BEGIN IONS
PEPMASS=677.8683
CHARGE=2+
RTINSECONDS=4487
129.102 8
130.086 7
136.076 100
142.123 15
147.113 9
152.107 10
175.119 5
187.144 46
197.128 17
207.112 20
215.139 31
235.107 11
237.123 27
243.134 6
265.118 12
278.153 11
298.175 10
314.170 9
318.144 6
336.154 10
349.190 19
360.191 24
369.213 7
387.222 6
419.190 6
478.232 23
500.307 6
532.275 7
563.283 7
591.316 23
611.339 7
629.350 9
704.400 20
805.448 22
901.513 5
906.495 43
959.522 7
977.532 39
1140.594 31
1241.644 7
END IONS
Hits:
* LTYATTLLEAMK, probability 0.99
PTMs: none
Formula: C61H103N13O19S
Calculated monoisotopic mass: 1353.7214 Da
Precursor error: +0.5 ppm
Intensity explained: 87%
Bond coverage: 11 of 11
Assignments:
mz,ion
129.102,y(1)-H2O
130.086,y(1)-NH3
136.076,immonium Y
147.113,y(1)
187.144,a(2)
197.128,b(2)-H2O
207.112,internal-YA-CO
215.139,b(2)
235.107,internal-YA
237.123,internal-TY-CO
243.134,internal-LE
265.118,internal-TY
278.153,y(2)
314.170,internal-LEA
318.144,internal-TYA-H2O
336.154,internal-TYA
349.190,y(3)
360.191,b(3)-H2O
387.222,internal-ATTL
478.232,y(4)
532.275,b(5)-H2O
591.316,y(5)
704.400,y(6)
805.448,y(7)
906.495,y(8)
959.522,y(9)-H2O
977.532,y(9)
1140.594,y(10)
1241.644,y(11)

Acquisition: The biological material was derived from Homo sapiens. The sample: clinical group: histologically normal; time: adult; material: urinary bladder; extract: basic reversed-phase peptide fractionation; method: basic reversed-phase fractionation, LTQ Orbitrap Elite; fraction: 07. MS/MS fragmentation: HCD.